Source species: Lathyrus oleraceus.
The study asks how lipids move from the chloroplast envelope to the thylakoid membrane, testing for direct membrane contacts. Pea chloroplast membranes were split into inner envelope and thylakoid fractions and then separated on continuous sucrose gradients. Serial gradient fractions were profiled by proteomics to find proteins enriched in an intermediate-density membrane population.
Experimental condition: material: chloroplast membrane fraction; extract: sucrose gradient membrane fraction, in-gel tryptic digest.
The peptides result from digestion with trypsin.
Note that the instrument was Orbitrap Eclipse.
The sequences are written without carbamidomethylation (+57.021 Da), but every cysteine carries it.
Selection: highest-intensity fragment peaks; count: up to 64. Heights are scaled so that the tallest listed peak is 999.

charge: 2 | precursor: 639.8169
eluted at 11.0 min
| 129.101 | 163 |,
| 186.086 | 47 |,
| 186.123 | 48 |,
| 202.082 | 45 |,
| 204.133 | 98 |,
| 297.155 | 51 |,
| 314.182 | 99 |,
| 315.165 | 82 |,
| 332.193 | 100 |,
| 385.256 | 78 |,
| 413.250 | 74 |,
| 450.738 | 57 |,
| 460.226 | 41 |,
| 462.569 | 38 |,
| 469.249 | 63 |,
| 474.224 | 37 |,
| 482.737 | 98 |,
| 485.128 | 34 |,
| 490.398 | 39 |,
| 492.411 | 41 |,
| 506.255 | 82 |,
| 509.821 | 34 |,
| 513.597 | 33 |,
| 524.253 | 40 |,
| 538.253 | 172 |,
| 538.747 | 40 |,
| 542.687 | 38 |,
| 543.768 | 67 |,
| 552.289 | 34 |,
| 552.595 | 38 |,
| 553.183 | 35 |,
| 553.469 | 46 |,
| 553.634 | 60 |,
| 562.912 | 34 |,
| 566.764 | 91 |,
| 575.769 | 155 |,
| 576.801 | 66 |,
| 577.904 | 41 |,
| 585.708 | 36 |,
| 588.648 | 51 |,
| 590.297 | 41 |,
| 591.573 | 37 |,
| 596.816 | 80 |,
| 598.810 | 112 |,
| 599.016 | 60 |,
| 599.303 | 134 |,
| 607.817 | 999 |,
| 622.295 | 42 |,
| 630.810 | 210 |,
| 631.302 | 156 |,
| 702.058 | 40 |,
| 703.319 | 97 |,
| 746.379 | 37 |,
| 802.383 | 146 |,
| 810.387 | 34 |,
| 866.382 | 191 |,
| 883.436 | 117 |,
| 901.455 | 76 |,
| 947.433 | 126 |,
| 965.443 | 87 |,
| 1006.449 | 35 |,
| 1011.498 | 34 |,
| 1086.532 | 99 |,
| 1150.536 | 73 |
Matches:
1. KGQVYSM(ox)HQGK (prob. 0.99)
Mods: oxidation on M7
Elemental formula: C54H87N17O17S
Calculated monoisotopic mass: 1277.6187 Da
Matched intensity: 70%
Bonds covered: 9 of 10
Neutral mass: 1277.619 Da
Ion assignments: 129.101 is y1-H2O; 186.123 is b2; 204.133 is y2; 297.155 is b3-NH3; 314.182 is b3; 315.165 is y3-NH3; 332.193 is y3; 385.256 is a4; 413.250 is b4; 469.249 is y4; 474.224 is b8^2; 538.253 is b9^2; 538.747 is y9-NH3^2; 543.768 is y10-CH4SO^2; 552.289 is y5-CH4SO; 566.764 is b10^2; 575.769 is y10^2; 607.817 is prec-CH4SO^2; 630.810 is prec-H2O^2; 631.302 is prec-NH3^2; 703.319 is y6; 746.379 is b7-CH4SO; 802.383 is y7-CH4SO; 810.387 is b7; 866.382 is y7; 883.436 is b8-CH4SO; 901.455 is y8-CH4SO; 947.433 is b8; 965.443 is y8; 1011.498 is b9-CH4SO; 1086.532 is y10-CH4SO; 1150.536 is y10